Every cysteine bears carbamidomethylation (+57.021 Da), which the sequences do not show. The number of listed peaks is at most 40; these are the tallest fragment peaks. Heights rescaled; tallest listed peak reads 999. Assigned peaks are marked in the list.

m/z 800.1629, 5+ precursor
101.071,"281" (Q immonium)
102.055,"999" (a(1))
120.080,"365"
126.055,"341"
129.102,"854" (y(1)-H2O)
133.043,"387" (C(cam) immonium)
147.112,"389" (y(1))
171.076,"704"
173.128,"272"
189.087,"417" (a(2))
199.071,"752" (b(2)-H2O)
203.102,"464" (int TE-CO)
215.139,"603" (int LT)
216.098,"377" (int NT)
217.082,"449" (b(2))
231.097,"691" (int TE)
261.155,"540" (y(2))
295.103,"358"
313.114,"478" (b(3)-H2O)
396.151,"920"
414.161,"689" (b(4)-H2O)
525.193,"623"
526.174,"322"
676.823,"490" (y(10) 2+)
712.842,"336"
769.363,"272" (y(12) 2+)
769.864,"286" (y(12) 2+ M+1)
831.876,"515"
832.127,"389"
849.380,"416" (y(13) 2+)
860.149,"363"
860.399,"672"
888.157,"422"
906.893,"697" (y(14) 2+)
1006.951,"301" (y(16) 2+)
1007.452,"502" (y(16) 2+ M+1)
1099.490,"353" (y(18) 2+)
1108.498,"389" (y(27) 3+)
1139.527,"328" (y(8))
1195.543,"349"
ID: ESNTELTEDCEIKHLGQSLDCNANVYM[Oxidation]RPWENK, probability 0.90
Mods: oxidation on M27
Chemical formula: C166H258N48O61S3
Monoisotopic mass: 3995.7724 Da
Error: +1.4 ppm
Matched intensity: 64%
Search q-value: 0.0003
Protein's organism: Mus musculus

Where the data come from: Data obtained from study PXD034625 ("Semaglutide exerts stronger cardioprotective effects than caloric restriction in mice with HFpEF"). Sample source (organism): Mus musculus. Digestion: trypsin. The fragments were produced by HCD.